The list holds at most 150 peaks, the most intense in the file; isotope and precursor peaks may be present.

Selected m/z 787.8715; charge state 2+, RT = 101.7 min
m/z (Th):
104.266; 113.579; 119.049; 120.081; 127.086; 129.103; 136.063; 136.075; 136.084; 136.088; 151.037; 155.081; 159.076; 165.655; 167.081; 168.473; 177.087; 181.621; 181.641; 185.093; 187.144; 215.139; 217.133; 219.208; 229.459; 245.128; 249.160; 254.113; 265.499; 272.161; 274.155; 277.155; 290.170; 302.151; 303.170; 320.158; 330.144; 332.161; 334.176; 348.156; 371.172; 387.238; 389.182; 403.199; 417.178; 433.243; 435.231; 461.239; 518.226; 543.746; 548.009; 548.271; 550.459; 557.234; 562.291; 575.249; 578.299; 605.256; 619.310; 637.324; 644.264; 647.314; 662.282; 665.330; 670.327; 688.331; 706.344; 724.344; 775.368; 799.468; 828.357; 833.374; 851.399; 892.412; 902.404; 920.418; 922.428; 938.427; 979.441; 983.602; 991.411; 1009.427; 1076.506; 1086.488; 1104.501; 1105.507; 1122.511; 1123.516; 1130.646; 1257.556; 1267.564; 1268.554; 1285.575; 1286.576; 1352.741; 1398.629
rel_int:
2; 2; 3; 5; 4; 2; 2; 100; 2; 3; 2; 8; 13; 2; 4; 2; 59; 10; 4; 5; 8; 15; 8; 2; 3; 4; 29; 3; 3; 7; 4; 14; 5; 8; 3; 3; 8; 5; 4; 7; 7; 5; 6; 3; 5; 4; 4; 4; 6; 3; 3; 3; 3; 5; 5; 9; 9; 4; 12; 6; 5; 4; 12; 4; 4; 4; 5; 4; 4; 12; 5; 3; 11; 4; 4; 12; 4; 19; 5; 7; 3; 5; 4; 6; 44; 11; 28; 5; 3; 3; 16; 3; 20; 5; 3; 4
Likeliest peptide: YLGPFSGESPSYLTG
Probability correct: 99%
PTMs: none
Monoisotopic mass: 1573.7300 Da
Precursor mass error: -1.0 ppm
Share of listed intensity explained: 73%
Observed mass: 1573.728 Da
Peptide ends: one end was not made by the enzyme
Stretches of unproven order: Y1-L2, P4-F5, G7-E8, P10-S11, T14-G15
Ion assignments:
immonium Y 136.075
y2 177.087
b11-H2O 1104.501
a2 249.160
b11 1122.511
b12 1285.575
b9 938.427
b12-H2O 1267.564
internal LT 215.139
b2 277.155
y2-H2O 159.076
b9-H2O 920.418
y6-H2O 619.310
b8 851.399
b11-H2O iso1 1105.507
b5 578.299
internal GPF 302.151
internal LT-CO 187.144
internal PF-CO 217.133
internal GP 155.081
internal PSY-H2O 330.144
y3-H2O 272.161
internal PSY 348.156
y6 637.324
internal GPFS 389.182
internal PFSGE 518.226
y3 290.170
b12 iso1 1286.576
internal SP 185.093
immonium F 120.081
y7-H2O 706.344
internal PFS 332.161
internal PSYLT 562.291
y10-H2O 979.441
b11 iso1 1123.516
internal PSYL 461.239
internal PFSGES 605.256
b6-H2O 647.314
internal PF 245.128
internal SP-H2O 167.081
y9-H2O 892.412
internal GP-CO 127.086
b3 334.176
b6 665.330

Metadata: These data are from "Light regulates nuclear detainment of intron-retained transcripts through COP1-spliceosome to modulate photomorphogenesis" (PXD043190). The sample was prepared from Arabidopsis thaliana. Experimental condition: genotype: DCS1 overexpression (YFP tag); treatment: immunoprecipitation bait DCS1 (YFP tag). The sample was digested using trypsin. The fragmentation method was HCD, and the measurements were made on Orbitrap Fusion.